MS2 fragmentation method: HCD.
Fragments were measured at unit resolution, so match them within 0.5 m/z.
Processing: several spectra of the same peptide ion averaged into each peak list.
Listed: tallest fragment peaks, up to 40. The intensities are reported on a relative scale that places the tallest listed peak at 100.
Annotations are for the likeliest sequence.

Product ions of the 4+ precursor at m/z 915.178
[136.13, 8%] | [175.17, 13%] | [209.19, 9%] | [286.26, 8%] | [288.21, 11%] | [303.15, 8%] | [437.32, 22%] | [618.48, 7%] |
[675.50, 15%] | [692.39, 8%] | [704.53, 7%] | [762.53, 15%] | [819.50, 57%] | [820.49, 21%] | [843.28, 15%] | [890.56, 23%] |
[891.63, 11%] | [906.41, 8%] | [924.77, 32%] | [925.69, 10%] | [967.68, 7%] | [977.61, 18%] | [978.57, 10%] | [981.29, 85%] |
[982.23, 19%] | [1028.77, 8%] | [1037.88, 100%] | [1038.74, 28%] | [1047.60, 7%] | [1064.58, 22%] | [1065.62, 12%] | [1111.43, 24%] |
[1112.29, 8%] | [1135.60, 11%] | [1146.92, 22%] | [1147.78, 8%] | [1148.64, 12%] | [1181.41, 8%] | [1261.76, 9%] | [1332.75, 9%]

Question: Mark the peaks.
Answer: 175.17 y1+ +R, 618.48 y5+, 675.50 y6+ +G, 762.53 y7+ +S, 819.50 y8+ +G, 890.56 y9+ +A, 977.61 y10+ +S, 1064.58 y11+ +S, 1135.60 y12+ +A, 906.41 y18++, 209.19 b2+ +HA, 437.32 b4+ +LD, 704.53 b7+ +PGL, 843.28 b15++, 924.77 b16++ +Y, 981.29 b17++ +L, 1037.88 b18++ +L, 692.39 b18+++, 1111.43 b19++ +F, 1146.92 b20++ +A, 1047.60 y11-NH3+, 1028.77 b18-H2O++, 136.13 imm. Y, 820.49 y8+ 13C, 891.63 y9+ 13C, 978.57 y10+ 13C, 1065.62 y11+ 13C

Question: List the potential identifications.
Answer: HALDPGLVYDTSYHDYLLFAC(cam)AASSAGSGSQLDR
Match confidence: near certain
Alternatives: n/a

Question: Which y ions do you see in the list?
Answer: y1, y5, y6, y7, y8, y9, y10, y11, y12 and y18.

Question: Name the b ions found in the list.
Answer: b2, b4, b7, b15, b16, b17, b18, b19 and b20.